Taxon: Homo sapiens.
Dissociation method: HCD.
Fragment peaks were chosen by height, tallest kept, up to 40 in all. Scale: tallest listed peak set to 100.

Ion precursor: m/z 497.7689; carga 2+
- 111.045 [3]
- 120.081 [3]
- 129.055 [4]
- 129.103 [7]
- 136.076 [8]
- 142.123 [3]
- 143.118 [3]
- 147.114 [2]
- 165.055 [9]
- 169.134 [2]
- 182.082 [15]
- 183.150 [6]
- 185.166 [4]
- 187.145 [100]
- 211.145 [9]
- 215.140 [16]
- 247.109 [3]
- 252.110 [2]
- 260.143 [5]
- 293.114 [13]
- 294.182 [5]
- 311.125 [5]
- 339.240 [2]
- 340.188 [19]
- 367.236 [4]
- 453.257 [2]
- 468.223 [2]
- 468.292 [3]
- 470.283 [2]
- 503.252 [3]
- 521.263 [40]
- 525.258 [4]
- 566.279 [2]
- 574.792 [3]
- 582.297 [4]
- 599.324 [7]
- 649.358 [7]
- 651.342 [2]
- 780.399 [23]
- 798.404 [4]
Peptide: TIMKPLEY
Probability correct: 0.99
Competing matches: none
Bonds covered: 5 of 7
Taxon: Homo sapiens
Observed mass: 993.523 Da
Order not shown by the fragments: T1-I2, P5-L6
Explained peaks: 136.076 = immonium Y, 182.082 = y1, 183.150 = int PL-CO, 187.145 = a2, 211.145 = int PL, 215.140 = b2, 260.143 = int MK, 293.114 = y2-H2O, 311.125 = y2, 339.240 = int KPL, 340.188 = int PLE, 470.283 = int IMKP, 503.252 = y4-H2O, 521.263 = y4, 649.358 = y5, 780.399 = y6